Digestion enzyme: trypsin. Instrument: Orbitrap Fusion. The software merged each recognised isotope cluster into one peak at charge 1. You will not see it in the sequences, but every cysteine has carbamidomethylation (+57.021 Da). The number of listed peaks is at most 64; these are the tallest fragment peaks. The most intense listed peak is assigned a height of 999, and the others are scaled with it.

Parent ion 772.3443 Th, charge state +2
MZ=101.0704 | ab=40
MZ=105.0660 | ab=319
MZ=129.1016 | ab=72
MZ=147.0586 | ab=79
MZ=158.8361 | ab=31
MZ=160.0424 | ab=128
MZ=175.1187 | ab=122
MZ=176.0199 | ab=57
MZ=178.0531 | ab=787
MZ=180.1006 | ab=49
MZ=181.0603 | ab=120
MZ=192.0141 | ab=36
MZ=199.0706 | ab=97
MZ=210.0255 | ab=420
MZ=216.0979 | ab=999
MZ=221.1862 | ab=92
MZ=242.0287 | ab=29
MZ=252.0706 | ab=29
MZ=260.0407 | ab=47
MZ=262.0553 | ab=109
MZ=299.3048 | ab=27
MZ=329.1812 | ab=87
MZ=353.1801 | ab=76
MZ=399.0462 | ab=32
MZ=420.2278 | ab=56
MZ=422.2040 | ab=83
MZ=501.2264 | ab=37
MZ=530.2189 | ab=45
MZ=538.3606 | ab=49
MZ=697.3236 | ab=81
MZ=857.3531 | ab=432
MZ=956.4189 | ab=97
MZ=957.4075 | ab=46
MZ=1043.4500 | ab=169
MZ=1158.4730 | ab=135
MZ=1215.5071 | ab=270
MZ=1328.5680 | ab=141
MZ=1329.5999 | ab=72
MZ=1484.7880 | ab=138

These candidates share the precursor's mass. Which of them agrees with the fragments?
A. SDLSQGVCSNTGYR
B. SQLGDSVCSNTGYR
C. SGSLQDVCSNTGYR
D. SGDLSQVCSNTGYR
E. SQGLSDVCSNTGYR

It is B, SQLGDSVCSNTGYR. Tally of matched b and y ions: 4 for A, 11 for B, 4 for C, 4 for D and 7 for E.

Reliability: confident, 99%
Explained peaks:
ion	m/z
y1	175.12
y6	697.32
y7	857.35
y8	956.42
y9	1043.45
y10	1158.47
y11	1215.51
y12	1328.57
b2	216.10
b3	329.18
b5	501.23
b2-NH3	199.07
immonium Q	101.07